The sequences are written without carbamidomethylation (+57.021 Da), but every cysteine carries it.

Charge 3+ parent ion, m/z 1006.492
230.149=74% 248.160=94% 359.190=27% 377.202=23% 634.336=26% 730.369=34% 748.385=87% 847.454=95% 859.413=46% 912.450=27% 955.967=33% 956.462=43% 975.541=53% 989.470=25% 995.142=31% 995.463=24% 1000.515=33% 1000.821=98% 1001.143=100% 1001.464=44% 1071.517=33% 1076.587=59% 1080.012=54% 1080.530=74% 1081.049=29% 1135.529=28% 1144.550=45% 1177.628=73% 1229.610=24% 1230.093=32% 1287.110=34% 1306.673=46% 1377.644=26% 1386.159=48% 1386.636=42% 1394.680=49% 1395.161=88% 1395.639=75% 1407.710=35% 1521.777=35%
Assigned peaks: [(248.160, "y2+ +TK"), (377.202, "y3+ +E"), (634.336, "y6+ +GSL"), (748.385, "y7+ +N"), (847.454, "y8+ +V"), (975.541, "y9+ +K"), (1076.587, "y10+ +T"), (1177.628, "y11+ +T"), (1306.673, "y12+ +E"), (1407.710, "y13+ +T"), (1521.777, "y14+ +N"), (912.450, "y18++"), (955.967, "y19++ +S"), (1080.012, "y21++ +FT"), (1144.550, "y22++ +E"), (1229.610, "y24++ +GL"), (1394.680, "y27++ +SEN"), (230.149, "b2+ +TK"), (730.369, "b7+"), (859.413, "b8+ +E"), (1135.529, "b22++"), (359.190, "y3-H2O+"), (1071.517, "y21-NH3++"), (1386.159, "y27-NH3++"), (989.470, "b9-NH3+"), (1000.821, "precursor-NH3+++"), (956.462, "y19++ isotope")]
Assignment: TKSENGLEFTSSGSANTETTKVNGSLETK
Match confidence: 0.99
Modifications: none | Formula: C124H205N35O52 | Cleavages seen: 17 of 28 | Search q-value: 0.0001 | Protein match: Non-selective voltage-gated ion channel VDAC1 (Vdac1, Q60932) | Position in protein: 46-74 | Organism: Mus musculus | Neutral mass: 3016.454 Da | Order not shown by the fragments: T1-K2, S3-N5, G6-L7, F9-T10, S12-A15, G24-L26, T28-K29

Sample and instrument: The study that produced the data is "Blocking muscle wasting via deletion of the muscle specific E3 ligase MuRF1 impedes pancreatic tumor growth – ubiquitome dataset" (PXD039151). The sample material stems from Mus musculus. Tibialis anterior muscles pooled per group (3-6 mice), proteins extracted and trypsin digested, diGly (K-ε-GG) peptides enriched with the PTMScan Ubiquitin Remnant Motif kit, LC-MS/MS on Orbitrap Fusion Lumos. Sample details: material: tibialis anterior muscle (pooled); extract: diGly (K-ε-GG) ubiquitin remnant peptide enrichment. Digest: trypsin. Instrument: Orbitrap Fusion Lumos, HCD.